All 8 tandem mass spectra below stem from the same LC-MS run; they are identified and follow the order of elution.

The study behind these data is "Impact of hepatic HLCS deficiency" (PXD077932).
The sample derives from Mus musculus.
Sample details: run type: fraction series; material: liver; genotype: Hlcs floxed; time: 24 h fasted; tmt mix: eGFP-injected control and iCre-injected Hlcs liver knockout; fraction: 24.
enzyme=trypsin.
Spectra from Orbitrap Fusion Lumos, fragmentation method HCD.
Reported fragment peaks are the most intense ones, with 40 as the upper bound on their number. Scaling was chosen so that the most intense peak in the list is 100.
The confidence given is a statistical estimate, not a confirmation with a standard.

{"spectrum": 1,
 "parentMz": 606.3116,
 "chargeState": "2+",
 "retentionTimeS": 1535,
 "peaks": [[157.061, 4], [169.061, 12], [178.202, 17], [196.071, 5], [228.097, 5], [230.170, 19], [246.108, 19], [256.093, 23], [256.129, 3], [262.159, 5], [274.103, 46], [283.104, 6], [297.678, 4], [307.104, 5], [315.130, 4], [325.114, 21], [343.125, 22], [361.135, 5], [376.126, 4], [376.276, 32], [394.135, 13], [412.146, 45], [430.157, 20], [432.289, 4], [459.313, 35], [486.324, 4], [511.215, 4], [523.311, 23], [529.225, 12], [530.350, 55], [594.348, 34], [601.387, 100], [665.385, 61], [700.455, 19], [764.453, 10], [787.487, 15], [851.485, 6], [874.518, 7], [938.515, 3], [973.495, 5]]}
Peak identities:
mz,ion
376.276,y1+ +K[TMT6plex]
523.311,y2+ +M[Oxidation]
594.348,y3+ +A
665.385,y4+ +A
764.453,y5+ +V
851.485,y6+ +S
938.515,y7+ +S
274.103,b3+ +[Acetyl]-SGS
361.135,b4+ +S
459.313,y2-CH4SO+
530.350,y3-CH4SO+
601.387,y4-CH4SO+
700.455,y5-CH4SO+
787.487,y6-CH4SO+
874.518,y7-CH4SO+
169.061,b2-H2O+
256.093,b3-H2O+
343.125,b4-H2O+
430.157,b5-H2O+
529.225,b6-H2O+
246.108,a3+
230.170,cleaved tag
Top candidate: [Acetyl]-SGSSSVAAM[Oxidation]K[TMT6plex]
Match confidence: 99%
Next best: n/a
Formula: C46[13C]4H87N12[15N]O19S
Order not shown by the fragments: S1-S3

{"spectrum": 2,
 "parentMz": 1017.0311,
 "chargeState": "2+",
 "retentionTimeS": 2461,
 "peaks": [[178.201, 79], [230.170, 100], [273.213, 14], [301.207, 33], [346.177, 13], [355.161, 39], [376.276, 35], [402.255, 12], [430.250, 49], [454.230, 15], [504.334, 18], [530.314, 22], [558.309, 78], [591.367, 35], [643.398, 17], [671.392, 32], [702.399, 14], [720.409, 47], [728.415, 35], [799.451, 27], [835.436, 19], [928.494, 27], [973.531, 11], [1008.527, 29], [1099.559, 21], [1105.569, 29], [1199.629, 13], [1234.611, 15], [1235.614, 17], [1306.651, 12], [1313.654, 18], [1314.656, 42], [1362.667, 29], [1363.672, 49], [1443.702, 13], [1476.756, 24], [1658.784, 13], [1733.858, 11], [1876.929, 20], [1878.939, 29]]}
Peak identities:
mz,ion
376.276,y1+ +K[TMT6plex]
504.334,y2+ +Q
591.367,y3+ +S
720.409,y4+ +E
835.436,y5+ +D
1105.569,y8+ +GNV
1234.611,y9+ +E
1362.667,y11+ +GA
301.207,b1+ +[TMT6plex]-A
430.250,b2+ +E
558.309,b3+ +Q
671.392,b4+ +L
728.415,b5+ +G
799.451,b6+ +A
928.494,b7+ +E
1099.559,b9+ +GN
1313.654,b11+ +VD
702.399,y4-H2O+
273.213,a1+
402.255,a2+
530.314,a3+
643.398,a4+
1008.527,prec-NH3++
230.170,cleaved tag
1235.614,y9+ isotope
Top candidate: [TMT6plex]-AEQLGAEGNVDESQK[TMT6plex]
Match confidence: 99%
Next best: n/a
Formula: C79[13C]8H143N21[15N]2O32
Order not shown by the fragments: G8-N9

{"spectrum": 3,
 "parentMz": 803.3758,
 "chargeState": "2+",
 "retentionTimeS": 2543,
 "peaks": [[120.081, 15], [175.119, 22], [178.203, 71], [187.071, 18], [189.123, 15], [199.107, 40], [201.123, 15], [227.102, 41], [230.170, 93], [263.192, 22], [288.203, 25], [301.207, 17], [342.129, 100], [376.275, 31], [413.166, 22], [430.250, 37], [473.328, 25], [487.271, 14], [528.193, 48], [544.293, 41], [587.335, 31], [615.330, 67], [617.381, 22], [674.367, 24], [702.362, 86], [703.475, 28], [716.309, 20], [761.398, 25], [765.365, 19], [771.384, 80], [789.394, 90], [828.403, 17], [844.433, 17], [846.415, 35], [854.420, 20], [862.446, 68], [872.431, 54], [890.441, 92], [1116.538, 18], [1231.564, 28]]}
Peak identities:
mz,ion
189.123,y2+ +GI
716.309,y7+
301.207,b1+ +[TMT6plex]-A
430.250,b2+ +E
487.271,b3+ +G
544.293,b4+ +G
615.330,b5+ +A
702.362,b6+ +S
789.394,b7+ +S
890.441,b8+ +T
1116.538,b10+ +PE
1231.564,b11+ +D
771.384,b7-H2O+
872.431,b8-H2O+
587.335,a5+
674.367,a6+
761.398,a7+
862.446,a8+
187.071,internal-EG
199.107,internal-TP
227.102,internal-PE
342.129,internal-PED
413.166,internal-PEDA
528.193,internal-PEDAD
230.170,cleaved tag
Top candidate: [TMT6plex]-AEGGASSTPEDADGI
Match confidence: 99%
Next best: n/a
Formula: C62[13C]4H105N16[15N]O29
Order not shown by the fragments: P9-E10, A12-D13, G14-I15

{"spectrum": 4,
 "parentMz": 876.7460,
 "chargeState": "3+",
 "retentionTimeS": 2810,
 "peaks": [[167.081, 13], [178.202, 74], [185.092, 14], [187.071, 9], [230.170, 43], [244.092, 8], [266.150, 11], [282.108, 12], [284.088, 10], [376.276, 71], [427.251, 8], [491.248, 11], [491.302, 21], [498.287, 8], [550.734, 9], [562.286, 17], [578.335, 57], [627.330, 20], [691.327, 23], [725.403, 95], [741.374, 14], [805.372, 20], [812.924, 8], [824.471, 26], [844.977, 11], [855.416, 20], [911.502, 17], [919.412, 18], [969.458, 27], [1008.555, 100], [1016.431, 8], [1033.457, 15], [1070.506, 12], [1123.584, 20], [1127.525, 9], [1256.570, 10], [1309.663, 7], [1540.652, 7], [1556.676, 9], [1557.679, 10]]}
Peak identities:
mz,ion
376.276,y1+ +K[TMT6plex]
491.302,y2+ +D
578.335,y3+ +S
725.403,y4+ +F
824.471,y5+ +V
911.502,y6+ +S
1008.555,y7+ +P
1123.584,y8+ +D
855.416,y14++
969.458,y16++ +NN
491.248,b2+ +[TMT6plex]-M[Oxidation]N
562.286,b3+ +A
691.327,b4+ +E
805.372,b5+ +N
919.412,b6+ +N
1033.457,b7+ +N
427.251,b2-CH4SO+
498.287,b3-CH4SO+
627.330,b4-CH4SO+
741.374,b5-CH4SO+
1016.431,b7-NH3+
1070.506,b8-CH4SO+
1127.525,b9-CH4SO+
1256.570,b10-CH4SO+
1556.676,b13-CH4SO+
167.081,internal-PS-H2O
185.092,internal-PS
187.071,internal-GE
244.092,internal-EN
230.170,cleaved tag
1557.679,b13-CH4SO+ isotope
Top candidate: [TMT6plex]-M[Oxidation]NAENNNTGEGQDPSVFSDK[TMT6plex]
Match confidence: 99%
Next best: n/a
Formula: C102[13C]8H172N28[15N]2O42S
Order not shown by the fragments: M1-N2, T8-Q12

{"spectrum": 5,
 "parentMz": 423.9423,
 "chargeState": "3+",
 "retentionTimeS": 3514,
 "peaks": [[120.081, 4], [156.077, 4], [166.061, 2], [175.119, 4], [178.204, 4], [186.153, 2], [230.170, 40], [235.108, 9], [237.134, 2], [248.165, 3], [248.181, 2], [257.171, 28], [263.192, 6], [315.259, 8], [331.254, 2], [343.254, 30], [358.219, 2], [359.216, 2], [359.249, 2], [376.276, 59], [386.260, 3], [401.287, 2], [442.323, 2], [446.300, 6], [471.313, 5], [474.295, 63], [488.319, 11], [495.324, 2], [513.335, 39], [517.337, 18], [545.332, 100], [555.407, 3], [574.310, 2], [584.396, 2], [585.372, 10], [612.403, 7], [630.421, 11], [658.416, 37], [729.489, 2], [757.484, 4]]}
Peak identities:
mz,ion
376.276,y1+ +K[TMT6plex]
513.335,y2+ +H
257.171,y2++
612.403,y3+ +V
343.254,b1+ +[TMT6plex]-L
474.295,b2+ +M
545.332,b3+ +A
658.416,b4+ +L
757.484,b5+ +V
359.249,y1-NH3+
495.324,y2-H2O+
315.259,a1+
446.300,a2+
517.337,a3+
630.421,a4+
729.489,a5+
237.134,internal-VH
230.170,cleaved tag
Top candidate: [TMT6plex]-LMALVHK[TMT6plex]
Match confidence: 99%
Next best: n/a
Formula: C53[13C]8H106N12[15N]2O12S
Order not shown by the fragments: none

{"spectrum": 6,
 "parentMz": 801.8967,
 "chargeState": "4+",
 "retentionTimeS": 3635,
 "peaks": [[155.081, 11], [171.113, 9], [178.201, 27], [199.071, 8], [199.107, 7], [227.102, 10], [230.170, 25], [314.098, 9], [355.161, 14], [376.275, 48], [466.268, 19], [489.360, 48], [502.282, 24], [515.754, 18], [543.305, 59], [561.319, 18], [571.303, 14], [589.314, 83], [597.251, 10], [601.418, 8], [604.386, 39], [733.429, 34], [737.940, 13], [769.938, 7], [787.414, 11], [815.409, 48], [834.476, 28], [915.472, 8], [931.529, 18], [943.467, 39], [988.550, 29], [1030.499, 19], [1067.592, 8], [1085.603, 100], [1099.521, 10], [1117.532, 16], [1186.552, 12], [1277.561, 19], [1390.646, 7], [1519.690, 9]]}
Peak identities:
mz,ion
376.275,y1+ +K[TMT6plex]
489.360,y2+ +L
604.386,y3+ +D
733.429,y4+ +E
834.476,y5+ +T
931.529,y6+ +P
466.268,y6++
988.550,y7+ +G
1085.603,y8+ +P
543.305,y8++
502.282,b3+ +[TMT6plex]-ASN
589.314,b4+ +S
815.409,b6+ +PE
943.467,b7+ +Q
1030.499,b8+ +S
1117.532,b9+ +S
1277.561,b10+ +C[Carbamidomethyl]
1390.646,b11+ +L
1519.690,b12+ +E
1067.592,y8-H2O+
571.303,b4-H2O+
1099.521,b9-H2O+
561.319,a4+
787.414,a6+
915.472,a7+
155.081,internal-PG
171.113,internal-GL
199.107,internal-PT
227.102,internal-PE
355.161,internal-PEQ
597.251,internal-PGPTED
230.170,cleaved tag
Top candidate: [TMT6plex]-ASNSPEQSSC[Carbamidomethyl]LEGLDSEVPGPTEDLK[TMT6plex]
Match confidence: 99%
Next best: n/a
Formula: C128[13C]8H220N32[15N]2O52S
Order not shown by the fragments: A1-N3, P5-E6, G13-V18

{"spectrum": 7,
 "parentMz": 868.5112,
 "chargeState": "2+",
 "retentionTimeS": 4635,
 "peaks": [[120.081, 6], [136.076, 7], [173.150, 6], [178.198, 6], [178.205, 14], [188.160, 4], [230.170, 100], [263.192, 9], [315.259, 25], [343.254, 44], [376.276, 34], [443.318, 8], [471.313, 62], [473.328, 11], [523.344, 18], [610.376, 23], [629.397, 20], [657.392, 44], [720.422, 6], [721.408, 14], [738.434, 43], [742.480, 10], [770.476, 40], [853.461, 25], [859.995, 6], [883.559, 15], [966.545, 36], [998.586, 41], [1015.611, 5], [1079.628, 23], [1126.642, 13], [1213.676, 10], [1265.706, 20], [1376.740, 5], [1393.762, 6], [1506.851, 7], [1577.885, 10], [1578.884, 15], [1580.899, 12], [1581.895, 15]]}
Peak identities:
mz,ion
376.276,y1+ +K[TMT6plex]
523.344,y2+ +F
610.376,y3+ +S
738.434,y4+ +Q
853.461,y5+ +D
966.545,y6+ +L
1079.628,y7+ +L
1265.706,y8+ +W
1393.762,y9+ +Q
343.254,b1+ +[TMT6plex]-L
471.313,b2+ +Q
657.392,b3+ +W
770.476,b4+ +L
883.559,b5+ +L
998.586,b6+ +D
1126.642,b7+ +Q
1213.676,b8+ +S
720.422,y4-H2O+
721.408,y4-NH3+
1376.740,y9-NH3+
315.259,a1+
443.318,a2+
629.397,a3+
742.480,a4+
859.995,prec-NH3++
120.081,imm(F)
230.170,cleaved tag
Top candidate: [TMT6plex]-LQWLLDQSFK[TMT6plex]
Match confidence: 99%
Next best: n/a
Formula: C77[13C]8H132N16[15N]2O20
Order not shown by the fragments: none

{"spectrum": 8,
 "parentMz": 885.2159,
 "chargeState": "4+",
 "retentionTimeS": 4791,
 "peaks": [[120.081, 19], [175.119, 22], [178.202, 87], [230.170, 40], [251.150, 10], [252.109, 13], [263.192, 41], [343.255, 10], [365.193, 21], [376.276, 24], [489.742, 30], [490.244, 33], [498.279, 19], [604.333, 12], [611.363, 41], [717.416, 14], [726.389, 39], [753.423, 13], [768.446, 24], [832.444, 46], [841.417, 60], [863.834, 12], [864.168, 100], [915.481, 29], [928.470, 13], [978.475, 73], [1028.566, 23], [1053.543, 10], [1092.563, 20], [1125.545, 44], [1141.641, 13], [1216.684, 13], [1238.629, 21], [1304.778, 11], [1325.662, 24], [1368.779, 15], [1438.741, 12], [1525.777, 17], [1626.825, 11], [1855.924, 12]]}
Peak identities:
mz,ion
175.119,y1+ +R
498.279,y4+ +HSV
611.363,y5+ +I
726.389,y6+ +D
841.417,y7+ +D
978.475,y8+ +H
489.742,y8++
1125.545,y9+ +F
1238.629,y10+ +L
1325.662,y11+ +S
1438.741,y12+ +L
1525.777,y13+ +S
1626.825,y14+ +T
1855.924,y16+ +TQ
928.470,y16++
1053.543,y18++ +HI
343.255,b1+ +[TMT6plex]-L
604.333,b4+ +M[Oxidation]GG
717.416,b5+ +L
832.444,b6+ +D
1092.563,b8+ +M[Oxidation]L
768.446,b6-CH4SO+
915.481,b7-CH4SO+
1028.566,b8-CH4SO+
1368.779,b11-CH4SO+
251.150,internal-HI
252.109,internal-NH
365.193,internal-LNH
120.081,imm(F)
230.170,cleaved tag
490.244,y8++ isotope
Top candidate: [TMT6plex]-LM[Oxidation]GGLDM[Oxidation]LILNHITQTSLSLFHDDIHSVR
Match confidence: 99%
Next best: n/a
Formula: C152[13C]4H254N41[15N]O47S2
Order not shown by the fragments: M2-G4, M7-L8, I9-N11, H12-I13, T14-Q15, H26-V28